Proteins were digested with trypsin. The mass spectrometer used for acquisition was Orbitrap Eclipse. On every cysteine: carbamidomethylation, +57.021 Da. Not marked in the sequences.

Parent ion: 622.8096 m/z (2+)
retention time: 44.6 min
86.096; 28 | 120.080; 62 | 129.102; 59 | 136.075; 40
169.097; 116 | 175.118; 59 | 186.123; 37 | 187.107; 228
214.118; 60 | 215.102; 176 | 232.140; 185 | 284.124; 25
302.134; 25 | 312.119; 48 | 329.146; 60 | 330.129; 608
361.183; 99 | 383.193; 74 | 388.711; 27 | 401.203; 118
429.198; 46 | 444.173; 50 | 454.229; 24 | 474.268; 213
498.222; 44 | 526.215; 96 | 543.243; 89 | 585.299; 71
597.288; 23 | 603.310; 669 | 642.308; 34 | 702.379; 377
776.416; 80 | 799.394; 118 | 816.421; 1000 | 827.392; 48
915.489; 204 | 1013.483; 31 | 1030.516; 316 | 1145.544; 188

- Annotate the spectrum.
  y1 +R 175.118, y2 +G 232.140, y3 +E 361.183, y4 +L 474.268, y5 +E 603.310, y6 +V 702.379, y7 +N 816.421, y8 +V 915.489, y9 +D 1030.516, y10 +D 1145.544, b2 +VD 215.102, b3 +D 330.129, b4 +V 429.198, b5 +N 543.243, b6 +V 642.308, b9 +ELE 1013.483, y5-H2O 585.299, y7-NH3 799.394, b3-H2O 312.119, b5-NH3 526.215, a2 187.107, a3 302.134, a4 401.203, internal VN-CO 186.123, internal VN 214.118, internal DVN 329.146, internal DDVN 444.173, immonium L/I 86.096

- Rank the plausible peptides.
  VDDVNVELEGR
Assignment confidence: confident

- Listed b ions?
  b2, b3, b4, b5, b6 and b9.

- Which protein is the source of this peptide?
  SufE-like protein 1 (KIW84_061328, A0A9D4W3X6, Pisum sativum), residues 319 to 329.

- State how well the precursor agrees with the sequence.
  That is an error of +0.2 ppm, since the calculated m/z is 622.8095.